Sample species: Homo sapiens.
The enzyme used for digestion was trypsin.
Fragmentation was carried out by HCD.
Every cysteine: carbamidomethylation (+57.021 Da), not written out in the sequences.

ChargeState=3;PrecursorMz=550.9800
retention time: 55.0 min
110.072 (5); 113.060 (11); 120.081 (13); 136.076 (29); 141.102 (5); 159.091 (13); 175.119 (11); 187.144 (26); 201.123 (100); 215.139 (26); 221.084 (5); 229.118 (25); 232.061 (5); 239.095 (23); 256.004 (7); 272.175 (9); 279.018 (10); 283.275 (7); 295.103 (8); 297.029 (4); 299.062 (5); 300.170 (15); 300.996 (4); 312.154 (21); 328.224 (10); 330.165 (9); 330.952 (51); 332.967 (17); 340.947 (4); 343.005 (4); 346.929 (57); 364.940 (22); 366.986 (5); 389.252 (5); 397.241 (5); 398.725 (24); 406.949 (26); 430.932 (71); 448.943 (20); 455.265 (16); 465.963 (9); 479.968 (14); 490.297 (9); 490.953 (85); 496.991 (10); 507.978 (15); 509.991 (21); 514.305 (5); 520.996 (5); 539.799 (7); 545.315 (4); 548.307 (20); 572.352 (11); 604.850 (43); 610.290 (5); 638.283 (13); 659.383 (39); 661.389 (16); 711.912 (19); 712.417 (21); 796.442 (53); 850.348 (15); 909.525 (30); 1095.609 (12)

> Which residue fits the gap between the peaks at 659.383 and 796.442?
Observed 137.059, residue mass 137.059, matched to histidine (H).

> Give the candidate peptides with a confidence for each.
N(deam)LTILWLHSNVLAR
Confidence: high

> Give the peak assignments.
| m/z | ion |
|---|---|
| 110.072 | H immonium |
| 159.091 | W immonium |
| 175.119 | y1+ |
| 201.123 | a2+ |
| 229.118 | b2+ |
| 312.154 | b3-H2O+ |
| 328.224 | int LTI |
| 330.165 | b3+ |
| 398.725 | y7++ |
| 455.265 | y8++ |
| 514.305 | int TILW |
| 548.307 | y9++ |
| 572.352 | y5+ |
| 604.850 | y10++ |
| 659.383 | y6+ |
| 661.389 | y11++ |
| 711.912 | y12++ |
| 712.417 | y12++ M+1 |
| 796.442 | y7+ |
| 909.525 | y8+ |
| 1095.609 | y9+ |

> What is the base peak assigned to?
The identity of the m/z 201.123 peak is a2+: the first 2 residues (NL), charge 1+, minus CO.

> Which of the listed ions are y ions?
y1, y5, y6, y7, y8, y9, y10, y11 and y12.